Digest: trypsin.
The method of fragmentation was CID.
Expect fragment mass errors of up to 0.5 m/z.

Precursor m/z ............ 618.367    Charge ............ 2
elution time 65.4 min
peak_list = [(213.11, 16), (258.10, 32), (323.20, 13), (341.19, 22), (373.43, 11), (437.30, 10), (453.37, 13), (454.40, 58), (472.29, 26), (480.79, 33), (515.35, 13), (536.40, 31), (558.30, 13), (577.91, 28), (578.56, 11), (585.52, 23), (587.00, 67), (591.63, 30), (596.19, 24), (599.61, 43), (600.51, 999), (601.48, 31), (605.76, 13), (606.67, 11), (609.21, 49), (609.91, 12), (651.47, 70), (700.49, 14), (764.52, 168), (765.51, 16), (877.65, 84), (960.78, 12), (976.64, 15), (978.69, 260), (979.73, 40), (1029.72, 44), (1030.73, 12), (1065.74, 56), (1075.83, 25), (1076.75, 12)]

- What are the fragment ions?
  258.10 is b2; 341.19 is b3-H2O; 454.40 is b4-H2O; 472.29 is b4; 536.40 is y4; 585.52 is b5; 651.47 is y5; 700.49 is b6; 764.52 is y6; 765.51 is y6 isotope; 877.65 is y7; 976.64 is b8; 978.69 is y8; 979.73 is y8 isotope; 1065.74 is y9

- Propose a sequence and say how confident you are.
  (cam)-LSTLIDYLLK [85%]

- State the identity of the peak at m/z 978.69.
  m/z 978.69 represents y8, namely the last 8 residues (TLIDYLLK), charge 1+.

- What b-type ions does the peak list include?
  b2, b4, b5, b6 and b8.

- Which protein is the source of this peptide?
  4-hydroxy-tetrahydrodipicolinate synthase (dapA, Q04796), residues 25 to 34.